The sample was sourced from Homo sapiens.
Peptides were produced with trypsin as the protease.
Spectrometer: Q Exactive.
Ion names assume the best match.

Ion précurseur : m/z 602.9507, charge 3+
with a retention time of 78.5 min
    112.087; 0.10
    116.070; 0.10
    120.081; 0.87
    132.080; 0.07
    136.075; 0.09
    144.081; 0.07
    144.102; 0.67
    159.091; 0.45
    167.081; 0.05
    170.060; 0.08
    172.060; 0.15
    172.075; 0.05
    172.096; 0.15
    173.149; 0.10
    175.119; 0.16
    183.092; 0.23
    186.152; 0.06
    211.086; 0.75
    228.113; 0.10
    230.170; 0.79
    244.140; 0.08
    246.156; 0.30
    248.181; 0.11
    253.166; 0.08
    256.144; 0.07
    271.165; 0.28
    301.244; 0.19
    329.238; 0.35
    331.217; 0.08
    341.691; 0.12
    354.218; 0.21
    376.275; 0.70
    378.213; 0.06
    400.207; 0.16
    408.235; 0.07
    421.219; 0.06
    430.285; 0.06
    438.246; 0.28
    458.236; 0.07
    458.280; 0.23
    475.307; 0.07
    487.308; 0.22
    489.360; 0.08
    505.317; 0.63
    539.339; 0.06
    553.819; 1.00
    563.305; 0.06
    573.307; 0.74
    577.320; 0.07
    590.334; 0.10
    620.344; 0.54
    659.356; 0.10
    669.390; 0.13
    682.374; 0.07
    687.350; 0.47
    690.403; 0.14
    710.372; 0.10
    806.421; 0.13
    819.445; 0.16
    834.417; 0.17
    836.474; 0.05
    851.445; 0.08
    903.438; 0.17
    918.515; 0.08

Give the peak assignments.
imm F (120.081) | imm W (159.091) | intact tag (230.170) | y2²⁺ (253.166) | a1 (301.244) | b1 (329.238) | y1 (376.275) | a2 (430.285) | b2 (458.280) | y2-H2O (487.308) | y2 (505.317) | b3 (573.307) | y3 (620.344) | a4 (659.356) | b4 (687.350) | y4 (806.421) | b5 (834.417) | b6-H3PO4 (903.438)

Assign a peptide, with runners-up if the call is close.
(tmt)-VEDNFS(ph)WDEK(tmt) [99%]

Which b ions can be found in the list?
b1, b2, b3, b4 and b5.